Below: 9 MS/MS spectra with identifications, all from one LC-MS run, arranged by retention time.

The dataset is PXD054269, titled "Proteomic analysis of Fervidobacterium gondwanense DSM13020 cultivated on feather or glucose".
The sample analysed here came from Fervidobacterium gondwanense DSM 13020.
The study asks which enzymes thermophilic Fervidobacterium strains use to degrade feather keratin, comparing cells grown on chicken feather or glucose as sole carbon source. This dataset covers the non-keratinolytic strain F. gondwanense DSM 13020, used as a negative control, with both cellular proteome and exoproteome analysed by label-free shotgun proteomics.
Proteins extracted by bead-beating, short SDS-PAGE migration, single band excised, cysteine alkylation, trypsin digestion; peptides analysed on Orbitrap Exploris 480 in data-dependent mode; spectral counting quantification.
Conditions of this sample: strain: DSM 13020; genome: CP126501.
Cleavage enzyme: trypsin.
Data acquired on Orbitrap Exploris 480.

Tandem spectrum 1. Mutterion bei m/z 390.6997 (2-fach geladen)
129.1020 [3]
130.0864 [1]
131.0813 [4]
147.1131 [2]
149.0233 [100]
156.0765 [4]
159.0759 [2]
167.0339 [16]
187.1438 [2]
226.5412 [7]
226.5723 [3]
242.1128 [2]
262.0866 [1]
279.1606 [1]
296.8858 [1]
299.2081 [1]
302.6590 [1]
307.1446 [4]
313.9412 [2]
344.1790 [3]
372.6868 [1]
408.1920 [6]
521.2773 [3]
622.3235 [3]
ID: GTTLTC[Carbamidomethyl]K
ID confidence: firm
Error: +0.1 ppm
From protein: Urocanate hydratase (hutU, A0A1M7T6I4)
Location: 10-16
Peak assignments: y1 (147.1131), y2 (307.1446), y3 (408.1920), y4 (521.2773), y5 (622.3235), b2 (159.0759), y1-18 (129.1020), y1-17 (130.0864), y5-18^2 (302.6590), b3-18 (242.1128), a2 (131.0813)

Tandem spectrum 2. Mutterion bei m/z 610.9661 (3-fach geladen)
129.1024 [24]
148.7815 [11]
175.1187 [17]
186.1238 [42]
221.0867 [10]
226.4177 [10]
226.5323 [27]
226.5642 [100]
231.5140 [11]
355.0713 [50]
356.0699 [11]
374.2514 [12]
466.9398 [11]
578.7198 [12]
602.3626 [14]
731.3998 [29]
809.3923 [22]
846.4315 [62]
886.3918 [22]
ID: NVKDEEGNVDEEVAKR
ID confidence: good
Error: +0.5 ppm
From protein: Serine hydroxymethyltransferase (glyA, A0A1M7SDR7)
Location: 388-403
Peak assignments: y1 (175.1187), y3 (374.2514), y5 (602.3626), y6 (731.3998), y7 (846.4315), y14^2 (809.3923), b8 (886.3918), a2 (186.1238)

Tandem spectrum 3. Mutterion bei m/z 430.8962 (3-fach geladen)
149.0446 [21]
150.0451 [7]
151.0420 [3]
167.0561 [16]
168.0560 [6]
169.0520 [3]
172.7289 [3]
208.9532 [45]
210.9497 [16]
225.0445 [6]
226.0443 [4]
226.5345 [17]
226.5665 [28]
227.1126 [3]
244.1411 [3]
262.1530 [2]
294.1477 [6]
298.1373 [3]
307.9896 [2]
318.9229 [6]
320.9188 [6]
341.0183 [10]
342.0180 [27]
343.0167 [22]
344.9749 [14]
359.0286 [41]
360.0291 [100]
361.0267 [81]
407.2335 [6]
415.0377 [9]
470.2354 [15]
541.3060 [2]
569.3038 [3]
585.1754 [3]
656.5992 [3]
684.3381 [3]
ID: SRPEVDSLIM[Oxidation]K
ID confidence: good
Error: +1.4 ppm
From protein: Uncharacterized conserved protein, DUF1015 family (SAMN02745226_00796, A0A1M7SDN8)
Location: 152-162
Peak assignments: y2 (294.1477), y3 (407.2335), b2 (244.1411), b4 (470.2354), b5 (569.3038), b6 (684.3381), b2-17 (227.1126), a5 (541.3060)

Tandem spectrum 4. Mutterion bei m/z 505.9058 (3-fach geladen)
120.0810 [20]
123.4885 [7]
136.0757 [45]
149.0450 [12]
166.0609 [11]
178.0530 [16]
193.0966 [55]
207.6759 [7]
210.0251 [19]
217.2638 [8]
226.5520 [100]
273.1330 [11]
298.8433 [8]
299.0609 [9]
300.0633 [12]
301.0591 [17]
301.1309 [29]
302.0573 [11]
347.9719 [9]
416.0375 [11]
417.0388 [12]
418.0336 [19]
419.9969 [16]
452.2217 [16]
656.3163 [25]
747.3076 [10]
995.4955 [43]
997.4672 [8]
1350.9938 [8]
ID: GYYHPEIGFNYR
ID confidence: good
Error: +0.9 ppm
From protein: Perosamine synthetase (SAMN02745226_00109, A0A1M7RSJ3)
Location: 217-228
Peak assignments: y3 (452.2217), y5 (656.3163), y8 (995.4955), b6 (747.3076), a2 (193.0966), F immonium (120.0810), Y immonium (136.0757)

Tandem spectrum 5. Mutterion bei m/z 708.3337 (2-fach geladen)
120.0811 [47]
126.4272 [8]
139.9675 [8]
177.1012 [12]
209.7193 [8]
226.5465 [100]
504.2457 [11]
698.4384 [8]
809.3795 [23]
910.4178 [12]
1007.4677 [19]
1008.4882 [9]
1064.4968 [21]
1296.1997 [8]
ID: GFFGPTGVDEAYR
ID confidence: good
Error: +0.8 ppm
From protein: Acetyltransferase (GNAT) family protein (SAMN02745226_01037, A0A1M7SLA4)
Location: 89-101
Peak assignments: y7 (809.3795), y8 (910.4178), y9 (1007.4677), y9^2 (504.2457), y10 (1064.4968), a2 (177.1012), F immonium (120.0811)

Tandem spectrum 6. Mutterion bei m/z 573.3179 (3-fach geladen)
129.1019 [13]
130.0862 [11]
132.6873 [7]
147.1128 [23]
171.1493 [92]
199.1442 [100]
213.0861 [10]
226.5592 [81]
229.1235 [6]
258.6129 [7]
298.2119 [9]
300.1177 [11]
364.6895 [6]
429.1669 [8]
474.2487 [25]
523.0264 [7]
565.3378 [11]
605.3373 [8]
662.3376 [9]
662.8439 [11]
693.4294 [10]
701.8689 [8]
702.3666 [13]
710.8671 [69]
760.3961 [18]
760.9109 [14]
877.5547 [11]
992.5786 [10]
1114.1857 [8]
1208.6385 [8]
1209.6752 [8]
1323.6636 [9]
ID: VVVPDSEDALKAFTVK
ID confidence: firm
Error: +1.2 ppm
From protein: Nucleoside-binding protein (SAMN02745226_00224, A0A1M7RVM2)
Location: 345-360
Peak assignments: y1 (147.1128), y5 (565.3378), y6 (693.4294), y8 (877.5547), y9 (992.5786), y11 (1208.6385), y12 (1323.6636), y12^2 (662.3376), y13^2 (710.8671), y13^3 (474.2487), y14^2 (760.3961), b2 (199.1442), b3 (298.2119), y1-18 (129.1019), y1-17 (130.0862), y13-18^2 (701.8689), y13-17^2 (702.3666), a2 (171.1493), int. PD (213.0861), int. PDS (300.1177), y12^2 M+1 (662.8439)

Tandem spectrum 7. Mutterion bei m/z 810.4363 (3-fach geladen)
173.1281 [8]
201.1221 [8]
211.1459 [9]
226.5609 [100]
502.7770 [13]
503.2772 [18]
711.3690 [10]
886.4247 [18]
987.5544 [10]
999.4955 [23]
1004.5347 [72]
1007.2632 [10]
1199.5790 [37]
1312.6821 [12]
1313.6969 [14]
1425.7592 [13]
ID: TVEEREAALAELLPLQKEDFK
ID confidence: good
Error: +0.9 ppm
From protein: Pyruvate, phosphate dikinase (SAMN02745226_00613, A0A1M7S7Q3)
Location: 589-609
Peak assignments: y8 (1004.5347), y8^2 (502.7770), b2 (201.1221), b8 (886.4247), b9 (999.4955), b11 (1199.5790), b12 (1312.6821), b13 (1425.7592), a2 (173.1281), int. PLQKED (711.3690), b12 M+1 (1313.6969)

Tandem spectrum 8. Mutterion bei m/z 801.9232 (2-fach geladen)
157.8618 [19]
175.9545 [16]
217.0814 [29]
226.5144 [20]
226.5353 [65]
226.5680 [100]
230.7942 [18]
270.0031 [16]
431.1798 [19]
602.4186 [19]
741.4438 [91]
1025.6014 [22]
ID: TDVDFGNLPPLSSIK
ID confidence: good
Error: +1.1 ppm
From protein: Iron(III) transport system substrate-binding protein (SAMN02745226_01381, A0A1M7SZ91)
Location: 289-303
Peak assignments: y7 (741.4438), y10 (1025.6014), b2 (217.0814), b4 (431.1798)

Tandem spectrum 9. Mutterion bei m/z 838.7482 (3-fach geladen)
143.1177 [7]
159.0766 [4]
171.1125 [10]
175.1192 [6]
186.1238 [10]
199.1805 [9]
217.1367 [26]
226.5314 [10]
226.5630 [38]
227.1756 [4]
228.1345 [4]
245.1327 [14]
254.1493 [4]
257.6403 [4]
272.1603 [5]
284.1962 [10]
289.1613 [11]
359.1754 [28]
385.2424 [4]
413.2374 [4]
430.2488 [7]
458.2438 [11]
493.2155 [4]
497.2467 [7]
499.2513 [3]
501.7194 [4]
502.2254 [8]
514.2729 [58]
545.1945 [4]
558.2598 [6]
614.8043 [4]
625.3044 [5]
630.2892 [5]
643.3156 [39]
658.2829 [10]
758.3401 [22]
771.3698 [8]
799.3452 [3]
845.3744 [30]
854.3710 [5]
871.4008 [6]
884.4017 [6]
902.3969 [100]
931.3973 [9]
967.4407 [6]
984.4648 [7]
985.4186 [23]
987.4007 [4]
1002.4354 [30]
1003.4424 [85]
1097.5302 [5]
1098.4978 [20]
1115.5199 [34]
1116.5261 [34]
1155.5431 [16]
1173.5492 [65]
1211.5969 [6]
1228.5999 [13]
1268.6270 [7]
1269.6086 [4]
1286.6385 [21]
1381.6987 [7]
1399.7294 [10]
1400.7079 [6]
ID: MLNVGDWDAIIIGLTGSDEPQGGR
ID confidence: firm
Error: +0.3 ppm
From protein: Peptide/nickel transport system substrate-binding protein (SAMN02745226_00411, A0A1M7S0N2)
Location: 447-470
Peak assignments: y1 (175.1192), y3 (289.1613), y5 (514.2729), y5^2 (257.6403), y6 (643.3156), y7 (758.3401), y8 (845.3744), y9 (902.3969), y10 (1003.4424), y10^2 (502.2254), y11 (1116.5261), y12 (1173.5492), y13 (1286.6385), y14 (1399.7294), b2 (245.1327), b3 (359.1754), b4 (458.2438), b6 (630.2892), b8 (931.3973), b9 (1002.4354), b10 (1115.5199), b11 (1228.5999), y6-18 (625.3044), y10-18^2 (493.2155), y12-18 (1155.5431), y13-18 (1268.6270), y13-17 (1269.6086), b7-17 (799.3452), b10-17 (1098.4978), a2 (217.1367), a4 (430.2488), int. IG-28 (143.1177), int. TG (159.0766), int. IG (171.1125), int. II-28 (199.1805), int. II (227.1756), int. LN (228.1345), int. GLT-18 (254.1493), int. GLT (272.1603), int. IIG (284.1962), int. IGLT (385.2424), int. DAII (413.2374)